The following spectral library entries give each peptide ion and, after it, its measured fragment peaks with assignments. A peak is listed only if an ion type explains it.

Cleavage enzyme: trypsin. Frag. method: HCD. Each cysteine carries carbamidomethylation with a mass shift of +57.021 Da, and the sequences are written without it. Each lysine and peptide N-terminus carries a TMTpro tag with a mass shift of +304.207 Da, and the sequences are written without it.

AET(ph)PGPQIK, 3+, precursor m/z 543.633
305.2124(270) = intact tag
376.2497(144) = b1
386.7464(139) = y4-NH3(2+)
395.2586(152) = y4(2+)
451.3171(1000) = y1
472.2953(62) = y6(2+)
505.2905(73) = b2
564.4010(438) = y2
588.3282(305) = b3-H3PO4
675.4337(64) = y3-NH3
692.4582(95) = y3
742.4011(265) = b5-H3PO4
789.5043(134) = y4
840.3781(97) = b5
Probability: 99%

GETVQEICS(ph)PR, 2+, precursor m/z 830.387
175.1177(45) = y1
255.1434(17) = y2-NH3
272.1700(303) = y2
305.2122(25) = intact tag
341.1908(19) = y3-H3PO4
362.2338(14) = b1
491.2751(40) = b2
501.2217(12) = y4-H3PO4
592.3223(34) = b3
614.3040(19) = y5-H3PO4
691.3895(61) = b4
743.3463(13) = y6-H3PO4
781.3966(1000) = prec-H3PO4(2+)
819.4471(51) = b5
821.3781(19) = prec-H2O(2+)
948.4889(111) = b6
1061.5710(81) = b7
1071.5164(22) = y9-H3PO4
1221.5959(13) = b8
1290.6205(97) = b9-H3PO4
Probability: 99%